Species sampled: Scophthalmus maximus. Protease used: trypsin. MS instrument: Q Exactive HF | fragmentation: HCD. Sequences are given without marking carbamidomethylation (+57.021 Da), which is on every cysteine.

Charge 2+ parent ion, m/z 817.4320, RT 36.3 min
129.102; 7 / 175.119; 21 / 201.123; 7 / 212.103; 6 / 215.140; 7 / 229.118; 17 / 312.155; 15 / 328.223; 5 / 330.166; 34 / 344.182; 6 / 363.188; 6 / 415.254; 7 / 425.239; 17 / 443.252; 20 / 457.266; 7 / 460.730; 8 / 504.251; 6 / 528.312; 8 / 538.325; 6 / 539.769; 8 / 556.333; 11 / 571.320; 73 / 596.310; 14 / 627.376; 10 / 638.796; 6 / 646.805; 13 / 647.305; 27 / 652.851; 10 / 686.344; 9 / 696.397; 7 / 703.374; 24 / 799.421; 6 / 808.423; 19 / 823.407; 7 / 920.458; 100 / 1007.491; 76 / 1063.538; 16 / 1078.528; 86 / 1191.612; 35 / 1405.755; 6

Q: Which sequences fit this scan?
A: VETLLASPHDPLADR
How sure: almost certain

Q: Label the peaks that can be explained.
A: 175.12 is y1+, 571.32 is y5+, 686.34 is y6+, 823.41 is y7+, 920.46 is y8+, 460.73 is y8++, 1007.49 is y9+, 504.25 is y9++, 1078.53 is y10+, 539.77 is y10++, 1191.61 is y11+, 596.31 is y11++, 652.85 is y12++, 1405.76 is y13+, 703.37 is y13++, 229.12 is b2+, 330.17 is b3+, 443.25 is b4+, 556.33 is b5+, 627.38 is b6+, 1063.54 is b10+, 312.16 is b3-H2O+, 425.24 is b4-H2O+, 538.33 is b5-H2O+, 696.40 is b7-H2O+, 201.12 is a2+, 415.25 is a4+, 808.42 is parent-H2O++, 215.14 is internal TL, 328.22 is internal TLL, 344.18 is internal ETL, 457.27 is internal ETLL

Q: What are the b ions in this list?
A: b2, b3, b4, b5, b6 and b10.

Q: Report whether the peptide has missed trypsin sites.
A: The peptide contains none.

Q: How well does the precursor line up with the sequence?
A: We calculate m/z 817.4308, so the error is +1.4 ppm.